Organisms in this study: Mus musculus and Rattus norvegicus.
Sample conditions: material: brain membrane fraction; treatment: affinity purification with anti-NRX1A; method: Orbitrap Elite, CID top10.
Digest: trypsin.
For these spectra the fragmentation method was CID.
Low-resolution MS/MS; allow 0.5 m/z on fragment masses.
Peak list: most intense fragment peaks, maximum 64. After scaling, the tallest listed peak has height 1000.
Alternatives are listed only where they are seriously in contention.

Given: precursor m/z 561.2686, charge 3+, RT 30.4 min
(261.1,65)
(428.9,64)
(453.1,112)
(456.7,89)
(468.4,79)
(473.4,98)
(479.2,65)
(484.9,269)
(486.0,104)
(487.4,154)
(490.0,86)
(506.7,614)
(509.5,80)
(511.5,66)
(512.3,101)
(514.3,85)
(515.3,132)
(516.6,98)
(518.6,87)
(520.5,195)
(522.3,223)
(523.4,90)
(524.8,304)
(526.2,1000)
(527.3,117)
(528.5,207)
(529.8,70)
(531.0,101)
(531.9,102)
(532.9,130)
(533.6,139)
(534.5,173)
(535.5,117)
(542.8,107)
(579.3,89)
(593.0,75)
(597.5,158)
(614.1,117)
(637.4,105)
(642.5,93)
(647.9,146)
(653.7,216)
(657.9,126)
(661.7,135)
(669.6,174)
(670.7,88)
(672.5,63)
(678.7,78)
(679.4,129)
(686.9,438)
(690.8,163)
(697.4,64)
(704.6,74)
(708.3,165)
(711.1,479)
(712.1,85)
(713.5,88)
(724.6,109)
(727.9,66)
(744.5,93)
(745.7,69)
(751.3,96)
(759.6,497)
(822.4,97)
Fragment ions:
y4: 579.3
y5 +E: 708.3
y7(2+) +PY: 484.9
y11(2+): 711.1
y12(2+) +P: 759.6
b2 +YP: 261.1
b6-NH3: 697.4
Sequence: YPVKPQ[+0.9840]PYEEQM[+15.9949]R
Certainty: 0.60
Not ruled out: YPVKPQPYEEQM[+15.9949]R with an M+1 precursor (0.30)
Deamidation and a 13C precursor both add about 1 Da.
Precursor neutral mass: 1680.784 Da